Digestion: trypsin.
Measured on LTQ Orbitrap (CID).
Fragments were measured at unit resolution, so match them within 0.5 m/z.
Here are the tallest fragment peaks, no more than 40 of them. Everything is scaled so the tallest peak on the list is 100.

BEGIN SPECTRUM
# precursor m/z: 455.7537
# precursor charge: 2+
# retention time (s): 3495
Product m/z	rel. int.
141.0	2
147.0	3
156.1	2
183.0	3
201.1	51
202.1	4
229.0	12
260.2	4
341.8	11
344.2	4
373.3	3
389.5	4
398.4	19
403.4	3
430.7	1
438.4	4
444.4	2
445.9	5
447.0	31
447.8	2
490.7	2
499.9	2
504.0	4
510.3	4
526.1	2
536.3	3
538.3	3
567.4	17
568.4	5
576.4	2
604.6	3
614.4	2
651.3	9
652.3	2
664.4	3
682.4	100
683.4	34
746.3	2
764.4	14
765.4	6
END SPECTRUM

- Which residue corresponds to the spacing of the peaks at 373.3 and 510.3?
  Peak-to-peak difference 137.0; matches histidine (H), residue mass 137.1.

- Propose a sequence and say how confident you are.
  #1 DIDGHLLK (0.85)
#2 DIDGHLIK (0.15)
The sequence fits with Ile and with Leu.

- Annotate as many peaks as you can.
  147.0 (y1) | 201.1 (a2) | 229.0 (b2) | 260.2 (y2) | 341.8 (y6^2) | 344.2 (b3) | 373.3 (y3) | 398.4 (y7^2) | 447.0 (precursor-18^2) | 510.3 (y4) | 538.3 (b5) | 567.4 (y5) | 568.4 (y5 isotope) | 651.3 (b6) | 652.3 (b6 isotope) | 664.4 (y6-18) | 682.4 (y6) | 683.4 (y6 isotope) | 764.4 (b7) | 765.4 (b7 isotope)

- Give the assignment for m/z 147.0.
  Ion: y1. m/z: 147.0. Corresponds to the last residue (K), charge 1+.